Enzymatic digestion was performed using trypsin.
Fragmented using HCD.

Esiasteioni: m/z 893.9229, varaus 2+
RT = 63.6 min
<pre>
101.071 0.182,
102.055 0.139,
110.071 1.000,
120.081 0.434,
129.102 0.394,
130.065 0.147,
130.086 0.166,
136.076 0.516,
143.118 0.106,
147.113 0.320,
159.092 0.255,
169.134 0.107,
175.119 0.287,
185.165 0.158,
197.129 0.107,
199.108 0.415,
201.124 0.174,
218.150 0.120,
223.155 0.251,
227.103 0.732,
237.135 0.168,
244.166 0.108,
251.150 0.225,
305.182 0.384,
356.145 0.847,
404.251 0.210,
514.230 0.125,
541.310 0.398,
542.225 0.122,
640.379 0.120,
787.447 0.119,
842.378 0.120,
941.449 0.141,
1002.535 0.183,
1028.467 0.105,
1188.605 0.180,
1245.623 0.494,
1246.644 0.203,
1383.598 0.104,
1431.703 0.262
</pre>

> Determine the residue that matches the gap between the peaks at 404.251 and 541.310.
The two peaks differ by 137.059; this matches histidine (H), residue mass 137.059.

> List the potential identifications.
PEEWGGESQFVHVSAK [99%]

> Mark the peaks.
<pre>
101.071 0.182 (immonium Q),
102.055 0.139 (immonium E),
110.071 1.000 (immonium H),
120.081 0.434 (immonium F),
129.102 0.394 (y1-H2O),
130.065 0.147 (?),
130.086 0.166 (y1-NH3),
136.076 0.516 (?),
143.118 0.106 (?),
147.113 0.320 (y1),
159.092 0.255 (immonium W),
169.134 0.107 (?),
175.119 0.287 (?),
185.165 0.158 (?),
197.129 0.107 (?),
199.108 0.415 (a2),
201.124 0.174 (y2-NH3),
218.150 0.120 (y2),
223.155 0.251 (?),
227.103 0.732 (b2),
237.135 0.168 (internal VH),
244.166 0.108 (?),
251.150 0.225 (?),
305.182 0.384 (y3),
356.145 0.847 (b3),
404.251 0.210 (y4),
514.230 0.125 (a4),
541.310 0.398 (y5),
542.225 0.122 (b4),
640.379 0.120 (y6),
787.447 0.119 (y7),
842.378 0.120 (?),
941.449 0.141 (?),
1002.535 0.183 (y9),
1028.467 0.105 (?),
1188.605 0.180 (y11),
1245.623 0.494 (y12),
1246.644 0.203 (?),
1383.598 0.104 (b12),
1431.703 0.262 (y13)
</pre>

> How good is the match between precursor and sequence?
The calculated m/z equals 893.9234; accordingly, the error equals -0.5 ppm.

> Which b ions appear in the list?
b2, b3, b4 and b12.